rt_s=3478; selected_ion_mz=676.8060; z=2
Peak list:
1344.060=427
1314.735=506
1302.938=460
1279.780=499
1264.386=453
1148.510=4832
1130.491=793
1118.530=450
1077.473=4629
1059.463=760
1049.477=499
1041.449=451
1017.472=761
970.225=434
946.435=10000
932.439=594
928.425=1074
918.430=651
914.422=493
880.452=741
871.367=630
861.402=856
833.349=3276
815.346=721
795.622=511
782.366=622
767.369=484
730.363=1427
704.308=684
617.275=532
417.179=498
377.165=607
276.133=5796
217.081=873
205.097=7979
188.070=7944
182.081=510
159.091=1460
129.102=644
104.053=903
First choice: SEKETEELMAW - almost certain, 99%
PTMs: none
Molecular formula: C58H89N13O22S
Mass error: +0.6 ppm
Matched intensity: 67%
Cleavages seen: 6 of 10
Source protein: Heat shock protein 75 kDa, mitochondrial (TRAP1, Q12931)
Protein's organism: Homo sapiens
Annotated peaks:
205.097: y1
276.133: y2
217.081: b2
704.308: b6
833.349: b7
417.179: b7++
946.435: b8
1077.473: b9
1148.510: b10
815.346: b7-H2O
928.425: b8-H2O
1059.463: b9-H2O
1130.491: b10-H2O
1049.477: a9
104.053: immonium M
159.091: immonium W

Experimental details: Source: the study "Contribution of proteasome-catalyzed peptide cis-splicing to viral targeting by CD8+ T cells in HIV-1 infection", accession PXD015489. Sample from Homo sapiens. The sample: strain: C8166; material: T cell line cells; treatment: HIV-1 IIIB infection; extract: HLA class I-bound peptides (W6/32 immunoprecipitation). Note that the peptides were measured with no protease digestion. The measurements were made on Orbitrap Fusion Lumos.